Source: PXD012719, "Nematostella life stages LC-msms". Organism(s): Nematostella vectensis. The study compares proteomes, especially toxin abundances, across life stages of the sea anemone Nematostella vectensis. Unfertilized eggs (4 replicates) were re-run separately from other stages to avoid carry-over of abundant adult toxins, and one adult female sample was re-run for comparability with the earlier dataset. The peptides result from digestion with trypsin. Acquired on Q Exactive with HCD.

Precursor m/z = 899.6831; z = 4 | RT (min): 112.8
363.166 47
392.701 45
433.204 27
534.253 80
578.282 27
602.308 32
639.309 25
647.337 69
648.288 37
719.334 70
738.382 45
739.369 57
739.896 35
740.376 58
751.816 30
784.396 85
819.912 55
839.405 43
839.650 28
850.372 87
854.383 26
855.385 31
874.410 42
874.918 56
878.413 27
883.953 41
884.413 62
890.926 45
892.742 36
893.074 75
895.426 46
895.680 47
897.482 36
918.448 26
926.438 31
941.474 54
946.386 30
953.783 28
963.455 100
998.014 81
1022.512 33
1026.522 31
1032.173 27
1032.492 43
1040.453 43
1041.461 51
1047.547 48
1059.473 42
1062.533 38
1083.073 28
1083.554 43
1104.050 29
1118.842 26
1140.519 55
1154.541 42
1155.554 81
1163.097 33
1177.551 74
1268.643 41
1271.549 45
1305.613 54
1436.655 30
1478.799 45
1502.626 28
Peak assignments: 433.20 y4, 534.25 y5, 647.34 y6, 784.40 y7, 392.70 y7(2+), 897.48 y8, 1026.52 y9, 1155.55 y10, 578.28 y10(2+), 1268.64 y11, 1478.80 y13, 739.90 y13(2+), 819.91 y14(2+), 883.95 y15(2+), 941.47 y16(2+), 998.01 y17(2+), 1047.55 y18(2+), 1083.07 y19(2+), 1163.10 y20(2+), 1032.17 y27(3+), 639.31 b6, 738.38 b7, 1140.52 b11, 1271.55 b12, 1502.63 b14, 751.82 b14(2+), 1059.47 b19(2+), 895.43 precursor-17(4+), 895.68 precursor-17(4+) isotope
Plausible peptides:
1. LESATHVTDEGMC(+57.02)AVIDKC(+57.02)PLLEELHITGNDK, probability 0.99
Mods: carbamidomethylation on C13 and carbamidomethylation on C19
Molecular formula: C151H247N41O54S3
Calculated monoisotopic mass: 3594.7004 Da
Explained intensity: 46%
Cleavages seen: 20 of 31
Protein: RING-type E3 ubiquitin transferase (NEMVEDRAFT_v1g244505, A7SDG7)
Likely interfering peptide: TFNMQDVLMATEENR, 2+, precursor 899.91. Ions: 363.17 b3, 719.33 y6, 850.37 y7, 963.46 y8, 1062.53 y9, 1177.55 y10, 1305.61 y11, 1436.66 y12